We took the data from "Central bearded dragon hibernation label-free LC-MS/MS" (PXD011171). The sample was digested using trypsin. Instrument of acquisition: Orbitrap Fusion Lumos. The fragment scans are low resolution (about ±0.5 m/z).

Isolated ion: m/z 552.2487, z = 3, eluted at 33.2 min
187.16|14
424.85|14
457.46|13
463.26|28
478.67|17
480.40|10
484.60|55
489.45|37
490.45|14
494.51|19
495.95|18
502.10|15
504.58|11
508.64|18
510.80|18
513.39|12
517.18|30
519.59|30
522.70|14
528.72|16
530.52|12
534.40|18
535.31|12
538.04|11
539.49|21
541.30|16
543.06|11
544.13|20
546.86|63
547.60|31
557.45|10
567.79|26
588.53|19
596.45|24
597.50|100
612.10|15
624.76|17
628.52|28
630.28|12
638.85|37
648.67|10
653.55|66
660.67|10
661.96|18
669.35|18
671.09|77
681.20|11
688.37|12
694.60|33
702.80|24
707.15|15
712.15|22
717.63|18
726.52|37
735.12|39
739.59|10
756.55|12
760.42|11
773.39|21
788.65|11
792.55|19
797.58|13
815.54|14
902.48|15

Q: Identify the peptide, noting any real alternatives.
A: ADQM(+15.99)TDESLESTRR (very high, 99%)

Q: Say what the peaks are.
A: b2 (187.16), y7++ (424.85), y8++ (489.45), y9++ (546.86), y10++ (597.50), y11++ (671.09), y12++ (735.12), y13++ (792.55)

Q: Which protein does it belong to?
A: Multifunctional fusion protein (SNAP25, A0A6J0UT97), residues 18 to 31.

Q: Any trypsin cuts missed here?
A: 1 in total, after R13.

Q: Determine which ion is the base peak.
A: m/z 597.50 represents y10++, namely the last 10 residues (TDESLESTRR), charge 2+.